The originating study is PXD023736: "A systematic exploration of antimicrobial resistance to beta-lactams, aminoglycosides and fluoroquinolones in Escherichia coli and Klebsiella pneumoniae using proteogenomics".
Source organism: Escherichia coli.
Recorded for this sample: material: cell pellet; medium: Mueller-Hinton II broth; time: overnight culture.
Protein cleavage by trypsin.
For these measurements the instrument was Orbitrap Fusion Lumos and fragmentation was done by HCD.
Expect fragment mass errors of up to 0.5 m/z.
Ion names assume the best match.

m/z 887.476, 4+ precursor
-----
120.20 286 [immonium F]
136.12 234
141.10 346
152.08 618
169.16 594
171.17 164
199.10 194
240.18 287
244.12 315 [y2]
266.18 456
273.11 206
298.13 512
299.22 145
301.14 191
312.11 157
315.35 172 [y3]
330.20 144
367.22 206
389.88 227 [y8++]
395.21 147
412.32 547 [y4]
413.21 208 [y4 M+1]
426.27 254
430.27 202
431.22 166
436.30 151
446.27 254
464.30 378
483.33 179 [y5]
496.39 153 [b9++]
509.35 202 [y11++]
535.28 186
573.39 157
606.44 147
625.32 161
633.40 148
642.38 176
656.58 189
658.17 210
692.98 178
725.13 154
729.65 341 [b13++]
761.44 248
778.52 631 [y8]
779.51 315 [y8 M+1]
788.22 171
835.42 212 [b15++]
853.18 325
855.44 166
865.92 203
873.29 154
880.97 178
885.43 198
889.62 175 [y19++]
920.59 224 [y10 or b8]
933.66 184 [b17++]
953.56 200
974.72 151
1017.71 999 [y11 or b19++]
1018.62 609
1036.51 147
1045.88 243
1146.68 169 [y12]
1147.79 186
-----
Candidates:
1) KRPEQPALATFAM[+15.9949]PDVPPAPTPAEPAAPVVAPAPK with an M+1 precursor, 35%
Observed mass: 3545.875 Da (M+1 peak)